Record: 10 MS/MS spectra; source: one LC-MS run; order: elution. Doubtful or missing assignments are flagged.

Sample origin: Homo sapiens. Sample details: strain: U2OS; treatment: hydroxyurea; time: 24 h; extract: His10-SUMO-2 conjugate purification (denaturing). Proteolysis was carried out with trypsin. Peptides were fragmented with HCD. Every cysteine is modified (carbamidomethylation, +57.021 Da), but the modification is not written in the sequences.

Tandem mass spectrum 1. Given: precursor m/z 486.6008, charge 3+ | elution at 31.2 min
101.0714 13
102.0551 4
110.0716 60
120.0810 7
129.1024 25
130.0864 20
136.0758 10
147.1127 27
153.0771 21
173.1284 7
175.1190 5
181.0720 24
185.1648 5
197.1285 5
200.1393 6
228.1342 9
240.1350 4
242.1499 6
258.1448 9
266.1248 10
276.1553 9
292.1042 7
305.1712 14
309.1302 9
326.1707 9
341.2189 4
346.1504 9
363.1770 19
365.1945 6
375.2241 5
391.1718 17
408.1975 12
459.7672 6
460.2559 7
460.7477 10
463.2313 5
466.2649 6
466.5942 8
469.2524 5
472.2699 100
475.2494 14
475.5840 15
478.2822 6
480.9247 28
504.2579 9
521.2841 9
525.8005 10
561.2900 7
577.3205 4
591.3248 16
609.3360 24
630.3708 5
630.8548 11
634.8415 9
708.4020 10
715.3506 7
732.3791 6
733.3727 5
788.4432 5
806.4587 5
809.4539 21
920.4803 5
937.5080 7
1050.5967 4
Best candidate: [Carbamyl]-HQVIQTVHPVEK
Reliability: 99%
Error: +1.3 ppm
Protein's organism: Homo sapiens
What each peak is: 101.0714 = imm. Q; 102.0551 = imm. E; 110.0716 = imm. H; 129.1024 = y1-H2O; 130.0864 = y1-NH3; 147.1127 = y1; 153.0771 = a1; 181.0720 = b1; 197.1285 = internal-PV; 200.1393 = internal-QV-CO; 228.1342 = internal-QV; 242.1499 = internal-IQ; 258.1448 = y2-H2O; 276.1553 = y2; 292.1042 = b2-NH3; 305.1712 = y5++; 309.1302 = b2; 326.1707 = internal-PVE; 341.2189 = internal-QVI; 375.2241 = y3; 391.1718 = b3-NH3; 408.1975 = b3; 460.2559 = y8-H2O++; 460.7477 = y8-NH3++; 463.2313 = internal-HPVE; 480.9247 = precursor-NH3+++; 504.2579 = b4-NH3; 521.2841 = b4; 525.8005 = y9++; 591.3248 = y5-H2O; 609.3360 = y5; 630.8548 = y11-NH3++; 708.4020 = y6; 732.3791 = b6-H2O; 809.4539 = y7; 920.4803 = y8-NH3; 937.5080 = y8; 1050.5967 = y9

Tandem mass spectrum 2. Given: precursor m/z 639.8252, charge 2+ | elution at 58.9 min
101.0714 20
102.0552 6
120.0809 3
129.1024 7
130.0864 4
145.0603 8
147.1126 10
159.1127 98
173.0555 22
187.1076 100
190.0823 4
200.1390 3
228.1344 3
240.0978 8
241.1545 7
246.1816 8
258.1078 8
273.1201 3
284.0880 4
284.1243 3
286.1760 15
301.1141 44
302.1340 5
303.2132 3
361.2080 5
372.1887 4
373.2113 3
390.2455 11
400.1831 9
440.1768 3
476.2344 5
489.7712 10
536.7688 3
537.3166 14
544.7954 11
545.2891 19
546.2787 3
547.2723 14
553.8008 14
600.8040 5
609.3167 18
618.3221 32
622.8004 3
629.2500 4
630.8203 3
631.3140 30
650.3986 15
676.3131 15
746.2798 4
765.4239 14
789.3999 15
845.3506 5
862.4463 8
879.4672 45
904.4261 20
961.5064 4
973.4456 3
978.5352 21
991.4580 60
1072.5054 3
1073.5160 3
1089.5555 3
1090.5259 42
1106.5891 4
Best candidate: [Carbamyl]-EQVNDLFSRK
Reliability: 99%
Error: -0.4 ppm
What each peak is: 101.0714 = imm. Q; 102.0552 = imm. E; 120.0809 = imm. F; 129.1024 = y1-H2O; 130.0864 = y1-NH3; 145.0603 = a1; 147.1126 = y1; 173.0555 = b1; 273.1201 = a2; 284.0880 = b2-NH3; 301.1141 = b2; 303.2132 = y2; 372.1887 = a3; 390.2455 = y3; 400.1831 = b3; 489.7712 = y8++; 537.3166 = y4; 544.7954 = y9-H2O++; 545.2891 = y9-NH3++; 553.8008 = y9++; 629.2500 = b5; 630.8203 = precursor-H2O++; 631.3140 = precursor-NH3++; 650.3986 = y5; 765.4239 = y6; 862.4463 = y7-NH3; 879.4672 = y7; 961.5064 = y8-NH3; 978.5352 = y8; 1106.5891 = y9

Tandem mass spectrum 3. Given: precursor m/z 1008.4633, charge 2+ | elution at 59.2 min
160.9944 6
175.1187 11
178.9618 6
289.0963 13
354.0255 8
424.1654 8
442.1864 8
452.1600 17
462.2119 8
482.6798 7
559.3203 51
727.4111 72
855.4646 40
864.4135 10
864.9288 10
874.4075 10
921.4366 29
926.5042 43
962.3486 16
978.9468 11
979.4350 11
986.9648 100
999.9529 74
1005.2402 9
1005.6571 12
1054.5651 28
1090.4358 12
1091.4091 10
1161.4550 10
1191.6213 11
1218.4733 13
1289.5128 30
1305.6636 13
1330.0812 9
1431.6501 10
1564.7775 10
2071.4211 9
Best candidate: [Carbamyl]-MNYMQNHQAGAPAPSLSR
Reliability: 99%
Error: +0.9 ppm
Protein's organism: Homo sapiens
What each peak is: 175.1187 = y1; 289.0963 = b2; 424.1654 = a3; 452.1600 = b3; 559.3203 = y5; 727.4111 = y7; 855.4646 = y9; 864.4135 = y16++; 921.4366 = y17++; 926.5042 = y10; 962.3486 = b7; 999.9529 = precursor-NH3++; 1054.5651 = y11; 1161.4550 = b9; 1191.6213 = y12; 1218.4733 = b10; 1289.5128 = b11; 1305.6636 = y13; 1564.7775 = y15

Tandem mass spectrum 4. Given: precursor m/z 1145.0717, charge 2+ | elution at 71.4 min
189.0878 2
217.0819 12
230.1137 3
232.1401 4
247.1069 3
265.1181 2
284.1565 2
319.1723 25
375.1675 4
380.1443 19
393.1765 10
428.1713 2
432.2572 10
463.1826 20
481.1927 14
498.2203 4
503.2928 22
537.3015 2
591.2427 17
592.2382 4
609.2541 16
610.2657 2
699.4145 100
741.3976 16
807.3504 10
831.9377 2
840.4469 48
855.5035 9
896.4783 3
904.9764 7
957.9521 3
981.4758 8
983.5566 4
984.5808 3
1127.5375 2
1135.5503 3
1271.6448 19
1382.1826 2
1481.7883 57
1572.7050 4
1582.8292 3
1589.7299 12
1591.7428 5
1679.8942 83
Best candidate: SEYTQPTPIQCQGVPVALSGR with an M+1 precursor
Reliability: 90%
Protein's organism: Homo sapiens
What each peak is: 189.0878 = a2; 217.0819 = b2; 230.1137 = internal-TQ; 232.1401 = y2; 247.1069 = internal-YT-H2O; 265.1181 = internal-YT; 319.1723 = y3; 375.1675 = internal-YTQ-H2O; 380.1443 = b3; 393.1765 = internal-YTQ; 432.2572 = y4; 463.1826 = b4-H2O; 481.1927 = b4; 503.2928 = y5; 537.3015 = internal-PTPIQ; 591.2427 = b5-H2O; 609.2541 = b5; 699.4145 = y7; 741.3976 = y14++; 807.3504 = b7; 831.9377 = y16-NH3++; 840.4469 = y16++; 855.5035 = y9; 983.5566 = y10; 1127.5375 = b10-H2O; 1271.6448 = y12; 1481.7883 = y14; 1572.7050 = b14-NH3; 1582.8292 = y15; 1589.7299 = b14; 1679.8942 = y16

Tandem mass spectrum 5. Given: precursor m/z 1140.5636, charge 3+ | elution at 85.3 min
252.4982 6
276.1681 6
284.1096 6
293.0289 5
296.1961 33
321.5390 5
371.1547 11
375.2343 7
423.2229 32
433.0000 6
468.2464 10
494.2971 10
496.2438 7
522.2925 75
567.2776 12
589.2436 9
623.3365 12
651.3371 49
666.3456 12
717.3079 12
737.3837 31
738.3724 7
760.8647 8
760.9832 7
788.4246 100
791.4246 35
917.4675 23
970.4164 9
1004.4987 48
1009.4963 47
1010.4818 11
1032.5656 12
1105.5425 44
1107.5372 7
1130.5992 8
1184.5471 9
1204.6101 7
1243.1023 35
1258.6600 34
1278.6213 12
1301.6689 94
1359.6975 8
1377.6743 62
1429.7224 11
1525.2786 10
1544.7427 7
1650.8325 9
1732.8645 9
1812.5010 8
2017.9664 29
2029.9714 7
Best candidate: [Carbamyl]-TPEPVVPTAPELQPSTSTDQPVTSEPTSQVTR
Reliability: 99%
Error: -1.5 ppm
Protein's organism: Homo sapiens
What each peak is: 276.1681 = y2; 296.1961 = internal-PVV; 371.1547 = b3; 375.2343 = y3; 423.2229 = internal-PEPV; 468.2464 = internal-PELQ; 494.2971 = internal-PVVPT; 522.2925 = internal-PEPVV; 567.2776 = b5; 589.2436 = internal-PSTSTD; 651.3371 = y12++; 666.3456 = b6; 788.4246 = y7; 917.4675 = y8; 1004.4987 = y9; 1009.4963 = y19++; 1105.5425 = y10; 1204.6101 = y11; 1243.1023 = y23++; 1278.6213 = y24++; 1301.6689 = y12; 1377.6743 = y26++; 1429.7224 = y13; 1525.2786 = y29++; 1544.7427 = y14; 2017.9664 = y19

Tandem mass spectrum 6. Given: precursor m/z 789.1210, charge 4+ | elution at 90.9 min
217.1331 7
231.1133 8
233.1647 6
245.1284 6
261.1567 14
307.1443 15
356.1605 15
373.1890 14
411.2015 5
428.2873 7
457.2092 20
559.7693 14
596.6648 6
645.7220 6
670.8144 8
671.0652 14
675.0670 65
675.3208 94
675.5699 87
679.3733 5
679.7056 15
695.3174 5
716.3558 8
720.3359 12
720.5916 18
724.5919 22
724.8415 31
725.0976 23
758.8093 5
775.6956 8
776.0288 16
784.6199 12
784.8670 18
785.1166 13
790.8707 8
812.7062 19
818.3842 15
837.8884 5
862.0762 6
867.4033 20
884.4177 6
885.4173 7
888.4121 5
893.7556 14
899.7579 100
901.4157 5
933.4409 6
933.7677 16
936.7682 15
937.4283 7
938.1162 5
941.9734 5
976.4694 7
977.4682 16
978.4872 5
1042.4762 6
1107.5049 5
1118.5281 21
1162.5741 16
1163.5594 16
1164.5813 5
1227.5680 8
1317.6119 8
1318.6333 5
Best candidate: [Gln->pyro-Glu]-QFPTPFQLQCHIESTHTPHEFSTICK
Reliability: 90%
Error: +2.0 ppm
Protein's organism: Homo sapiens
What each peak is: 231.1133 = a2; 307.1443 = y2; 356.1605 = b3; 373.1890 = internal-PFQ; 457.2092 = b4; 559.7693 = y9++; 695.3174 = y17+++; 720.3359 = y12-H2O++; 724.5919 = y24++++; 724.8415 = y24++++ isotope; 725.0976 = y24++++ 2nd isotope; 775.6956 = y19+++; 776.0288 = y19+++ isotope; 784.6199 = precursor-H2O++++; 784.8670 = precursor-NH3++++; 785.1166 = precursor-NH3++++ isotope; 818.3842 = y20+++; 867.4033 = y21+++; 884.4177 = y7; 885.4173 = y15-NH3++; 899.7579 = y22+++; 933.4409 = y23+++; 933.7677 = y23+++ isotope; 1042.4762 = y17++; 1118.5281 = y9

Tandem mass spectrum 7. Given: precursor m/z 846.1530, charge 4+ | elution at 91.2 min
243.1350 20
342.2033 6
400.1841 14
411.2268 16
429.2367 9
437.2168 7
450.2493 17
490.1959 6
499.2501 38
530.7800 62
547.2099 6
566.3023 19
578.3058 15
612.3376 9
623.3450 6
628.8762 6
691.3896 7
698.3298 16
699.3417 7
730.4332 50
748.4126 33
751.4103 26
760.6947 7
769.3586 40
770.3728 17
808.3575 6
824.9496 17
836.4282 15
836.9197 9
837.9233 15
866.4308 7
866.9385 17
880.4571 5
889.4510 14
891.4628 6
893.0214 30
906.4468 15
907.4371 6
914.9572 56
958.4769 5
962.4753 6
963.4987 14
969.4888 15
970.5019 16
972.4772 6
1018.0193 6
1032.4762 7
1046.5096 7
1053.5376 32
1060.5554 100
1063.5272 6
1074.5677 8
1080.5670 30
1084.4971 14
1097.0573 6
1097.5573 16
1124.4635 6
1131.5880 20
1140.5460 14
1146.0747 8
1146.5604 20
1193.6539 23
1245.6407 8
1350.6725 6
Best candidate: LESVSFNQTGPYNDPPGNAFNAPSQGLQFQR with an M+1 precursor
Reliability: 55%
Alternatives: LESVSFN[Deamidated]QTGPYNDPPGNAFNAPSQGLQFQR 15%; LESVSFNQTGPYN[Deamidated]DPPGNAFNAPSQGLQFQR 10%; LESVSFNQ[Deamidated]TGPYNDPPGNAFNAPSQGLQFQR 10%
Protein's organism: Homo sapiens
What each peak is for the first candidate: 243.1350 = b2; 411.2268 = b4-H2O; 429.2367 = b4; 437.2168 = internal-PPGNA; 450.2493 = y3; 490.1959 = internal-PYND; 530.7800 = y9++; 566.3023 = y10++; 578.3058 = y4; 691.3896 = y5; 748.4126 = y6; 866.4308 = y16++; 866.9385 = y16++ isotope; 906.4468 = y17-NH3++; 914.9572 = y17++; 963.4987 = y8; 972.4772 = y18++; 1060.5554 = y9; 1131.5880 = y10; 1245.6407 = y11

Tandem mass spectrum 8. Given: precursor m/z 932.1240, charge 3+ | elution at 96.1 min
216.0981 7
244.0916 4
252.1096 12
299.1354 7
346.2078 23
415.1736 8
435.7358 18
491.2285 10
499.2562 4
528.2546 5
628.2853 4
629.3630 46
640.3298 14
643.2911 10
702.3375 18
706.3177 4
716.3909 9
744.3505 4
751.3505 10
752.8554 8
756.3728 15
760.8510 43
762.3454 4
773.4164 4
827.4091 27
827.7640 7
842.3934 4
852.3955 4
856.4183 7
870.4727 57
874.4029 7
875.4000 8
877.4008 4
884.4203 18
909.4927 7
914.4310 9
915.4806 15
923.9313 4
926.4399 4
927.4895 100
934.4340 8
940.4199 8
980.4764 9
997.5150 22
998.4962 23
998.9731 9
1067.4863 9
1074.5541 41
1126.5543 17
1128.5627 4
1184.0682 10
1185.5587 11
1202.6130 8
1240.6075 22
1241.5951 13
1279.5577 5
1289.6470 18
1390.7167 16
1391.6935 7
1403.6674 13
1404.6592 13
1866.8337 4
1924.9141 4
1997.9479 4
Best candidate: NHYLDLAGIENYTSQFGPGSPSVAQK with an M+1 precursor
Reliability: 90%
Protein's organism: Homo sapiens
What each peak is: 216.0981 = internal-SQ; 244.0916 = internal-EN; 252.1096 = b2; 299.1354 = internal-GPGS; 346.2078 = y3; 415.1736 = b3; 435.7358 = y9++; 499.2562 = b9++; 528.2546 = b4; 629.3630 = y6; 643.2911 = b5; 702.3375 = b12++; 716.3909 = y7; 744.3505 = b13-NH3++; 752.8554 = b13++; 756.3728 = b6; 773.4164 = y8; 827.4091 = b7; 870.4727 = y9; 884.4203 = b8; 909.4927 = y10-H2O; 927.4895 = y10; 980.4764 = b9-NH3; 997.5150 = b9; 1074.5541 = y11; 1126.5543 = b10; 1202.6130 = y12; 1240.6075 = b11; 1289.6470 = y13; 1390.7167 = y14; 1403.6674 = b12; 1404.6592 = b12 isotope; 1866.8337 = b16

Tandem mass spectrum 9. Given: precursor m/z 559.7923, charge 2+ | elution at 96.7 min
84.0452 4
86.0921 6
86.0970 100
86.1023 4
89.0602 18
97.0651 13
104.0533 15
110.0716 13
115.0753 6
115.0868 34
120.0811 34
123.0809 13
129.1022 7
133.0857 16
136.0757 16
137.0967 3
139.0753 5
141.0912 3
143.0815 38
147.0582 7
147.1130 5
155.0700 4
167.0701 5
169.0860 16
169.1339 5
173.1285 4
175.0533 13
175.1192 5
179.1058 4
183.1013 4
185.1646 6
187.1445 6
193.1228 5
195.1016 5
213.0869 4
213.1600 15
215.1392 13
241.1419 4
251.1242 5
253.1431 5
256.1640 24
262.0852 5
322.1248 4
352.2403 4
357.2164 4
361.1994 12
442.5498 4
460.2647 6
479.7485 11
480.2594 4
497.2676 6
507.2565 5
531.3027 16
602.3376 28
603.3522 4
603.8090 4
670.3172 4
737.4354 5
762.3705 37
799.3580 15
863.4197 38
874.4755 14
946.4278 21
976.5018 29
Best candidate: [Carbamyl]-VLTCAAVWR
Reliability: 99%
Error: -0.2 ppm
Protein's organism: Homo sapiens
What each peak is: 86.0970 = imm. L/I; 115.0868 = a1; 143.0815 = b1; 175.1192 = y1; 187.1445 = internal-LT-CO; 215.1392 = internal-LT; 256.1640 = b2; 262.0852 = internal-TC; 357.2164 = b3; 361.1994 = y2; 460.2647 = y3; 479.7485 = y8-H2O++; 531.3027 = y4; 602.3376 = y5; 762.3705 = y6; 863.4197 = y7; 976.5018 = y8

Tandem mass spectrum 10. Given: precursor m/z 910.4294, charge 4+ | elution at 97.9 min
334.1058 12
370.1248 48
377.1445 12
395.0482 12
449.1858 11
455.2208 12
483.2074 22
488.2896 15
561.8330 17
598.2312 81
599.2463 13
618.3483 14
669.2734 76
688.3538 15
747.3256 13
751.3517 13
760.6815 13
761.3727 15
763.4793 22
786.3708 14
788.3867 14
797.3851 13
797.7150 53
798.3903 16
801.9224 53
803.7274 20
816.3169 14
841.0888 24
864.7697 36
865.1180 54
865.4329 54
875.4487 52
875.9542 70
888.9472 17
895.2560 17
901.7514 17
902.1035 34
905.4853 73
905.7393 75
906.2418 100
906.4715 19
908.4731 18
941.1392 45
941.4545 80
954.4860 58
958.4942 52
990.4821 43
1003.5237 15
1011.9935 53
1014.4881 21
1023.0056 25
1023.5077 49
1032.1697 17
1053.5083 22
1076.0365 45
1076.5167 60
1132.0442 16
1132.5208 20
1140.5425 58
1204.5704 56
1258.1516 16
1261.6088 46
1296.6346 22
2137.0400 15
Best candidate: Q[Deamidated]EELDAMTQALQEQDSAFGAVHAQMHAAVGQLGR
Reliability: 80%
Alternatives: QEELDAMTQ[Deamidated]ALQEQDSAFGAVHAQMHAAVGQLGR 5%
The fragments leave the site open.
Protein's organism: Homo sapiens
What each peak is for the first candidate: 370.1248 = b3-H2O; 483.2074 = b4-H2O; 598.2312 = b5-H2O; 669.2734 = b6-H2O; 688.3538 = y13++; 801.9224 = y16++; 841.0888 = y24+++; 864.7697 = y25+++; 875.4487 = y17++; 875.9542 = y17++ isotope; 941.1392 = y27+++; 954.4860 = y19++; 1011.9935 = y20++; 1076.0365 = y21++; 1132.0442 = y22-NH3++; 1140.5425 = y22++; 1204.5704 = y23++; 1296.6346 = y25++